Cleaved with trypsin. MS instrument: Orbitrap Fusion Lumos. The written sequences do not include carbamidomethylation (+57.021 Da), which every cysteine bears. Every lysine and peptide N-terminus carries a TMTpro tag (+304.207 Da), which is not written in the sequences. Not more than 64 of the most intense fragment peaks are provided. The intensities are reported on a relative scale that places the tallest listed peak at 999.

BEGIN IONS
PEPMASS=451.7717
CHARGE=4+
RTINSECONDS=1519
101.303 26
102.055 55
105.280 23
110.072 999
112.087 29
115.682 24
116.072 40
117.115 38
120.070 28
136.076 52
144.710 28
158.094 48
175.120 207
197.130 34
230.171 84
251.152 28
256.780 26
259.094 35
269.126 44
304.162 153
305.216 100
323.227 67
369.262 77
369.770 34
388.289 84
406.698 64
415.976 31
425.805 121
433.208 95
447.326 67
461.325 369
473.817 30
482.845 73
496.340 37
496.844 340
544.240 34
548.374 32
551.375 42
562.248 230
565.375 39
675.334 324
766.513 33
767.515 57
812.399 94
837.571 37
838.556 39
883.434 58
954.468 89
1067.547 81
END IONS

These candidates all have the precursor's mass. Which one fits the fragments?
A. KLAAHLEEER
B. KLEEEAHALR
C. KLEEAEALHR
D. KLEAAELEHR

A
b and y ion matches: 15 for A, 5 for B, 5 for C and 5 for D.

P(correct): 0.99
Fragment assignments: 102.055 -> Imm-E, 110.072 -> Imm-H, 112.087 -> Imm-R-NH3, 158.094 -> y1-NH3, 175.120 -> y1, 251.152 -> internal HL, 259.094 -> internal EE, 304.162 -> y2, 305.216 -> cleaved tag, 369.262 -> b1^2, 406.698 -> y6^2, 425.805 -> b2^2, 433.208 -> y3, 461.325 -> b3^2, 496.844 -> b4^2, 544.240 -> y4-H2O, 562.248 -> y4, 565.375 -> b5^2, 675.334 -> y5, 812.399 -> y6, 883.434 -> y7, 954.468 -> y8, 1067.547 -> y9